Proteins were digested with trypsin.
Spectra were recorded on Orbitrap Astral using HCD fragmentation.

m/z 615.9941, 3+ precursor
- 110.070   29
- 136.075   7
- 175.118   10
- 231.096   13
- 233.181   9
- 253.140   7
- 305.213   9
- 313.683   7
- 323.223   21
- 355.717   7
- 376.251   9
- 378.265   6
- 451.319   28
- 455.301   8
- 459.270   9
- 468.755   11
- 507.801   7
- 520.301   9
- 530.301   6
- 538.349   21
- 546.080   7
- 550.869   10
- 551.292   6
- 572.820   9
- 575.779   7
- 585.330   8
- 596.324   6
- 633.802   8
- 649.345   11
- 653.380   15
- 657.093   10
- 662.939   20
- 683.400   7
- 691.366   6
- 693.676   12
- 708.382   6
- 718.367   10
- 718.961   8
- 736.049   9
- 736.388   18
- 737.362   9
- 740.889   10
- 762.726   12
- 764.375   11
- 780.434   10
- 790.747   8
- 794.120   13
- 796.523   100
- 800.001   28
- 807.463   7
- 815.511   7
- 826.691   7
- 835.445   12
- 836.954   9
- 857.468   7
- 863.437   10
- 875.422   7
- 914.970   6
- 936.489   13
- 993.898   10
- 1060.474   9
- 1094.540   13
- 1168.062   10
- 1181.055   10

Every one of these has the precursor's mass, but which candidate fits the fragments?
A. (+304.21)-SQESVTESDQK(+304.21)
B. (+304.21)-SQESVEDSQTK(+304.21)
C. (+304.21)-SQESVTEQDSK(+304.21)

Selected: C, (+304.21)-SQESVTEQDSK(+304.21).

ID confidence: 99%
Interpreted peaks: y1 = 451.32; y2 = 538.35; y3 = 653.38; b2 = 520.30; b3 = 649.35; b4 = 736.39; b5 = 835.45; b6 = 936.49; b4-H2O = 718.37; a4 = 708.38; tag ion = 305.21